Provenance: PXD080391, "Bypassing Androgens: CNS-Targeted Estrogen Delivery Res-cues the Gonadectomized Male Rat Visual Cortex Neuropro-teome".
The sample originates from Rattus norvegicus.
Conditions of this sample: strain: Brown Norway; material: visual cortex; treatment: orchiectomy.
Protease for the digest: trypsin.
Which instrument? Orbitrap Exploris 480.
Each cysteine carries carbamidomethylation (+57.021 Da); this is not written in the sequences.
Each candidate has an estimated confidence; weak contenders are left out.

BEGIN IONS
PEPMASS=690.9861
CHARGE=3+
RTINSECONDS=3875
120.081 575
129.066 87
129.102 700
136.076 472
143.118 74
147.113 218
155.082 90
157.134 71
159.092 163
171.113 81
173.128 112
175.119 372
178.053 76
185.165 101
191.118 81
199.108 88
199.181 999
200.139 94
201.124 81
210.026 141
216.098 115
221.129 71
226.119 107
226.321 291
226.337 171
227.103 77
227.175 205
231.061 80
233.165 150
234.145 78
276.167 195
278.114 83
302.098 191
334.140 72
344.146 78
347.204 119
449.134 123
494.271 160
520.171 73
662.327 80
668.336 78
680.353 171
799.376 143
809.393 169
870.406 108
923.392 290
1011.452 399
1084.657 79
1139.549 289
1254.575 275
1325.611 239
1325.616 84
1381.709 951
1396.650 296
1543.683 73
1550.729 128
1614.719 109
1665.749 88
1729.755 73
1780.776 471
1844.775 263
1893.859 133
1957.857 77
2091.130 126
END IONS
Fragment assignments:
y1+: 175.119
y2+: 276.167
y3+: 347.204
y4+: 494.271
y5+: 680.353
y6+: 809.393
y8+: 1011.452
y9+: 1139.549
y10+: 1254.575
y11+: 1325.611
y12+: 1396.650
y13+: 1543.683
y14+: 1614.719
y15+: 1729.755
y16+: 1844.775
y17+: 1957.857
b2+: 227.175
y14-CH4SO+: 1550.729
y15-CH4SO+: 1665.749
y16-CH4SO+: 1780.776
y17-CH4SO+: 1893.859
a2+: 199.181
int DD: 231.061
int DDA: 302.098
int LDD: 344.146
int DDAM[+15.9949]: 449.134
imm. F: 120.081
imm. W: 159.092
Leading candidate: LLDDAM[+15.9949]AADKSDEWFATR (near certain)
Elemental formula: C89H135N23O32S
Theoretical neutral mass: 2069.9364 Da
Explained intensity: 53%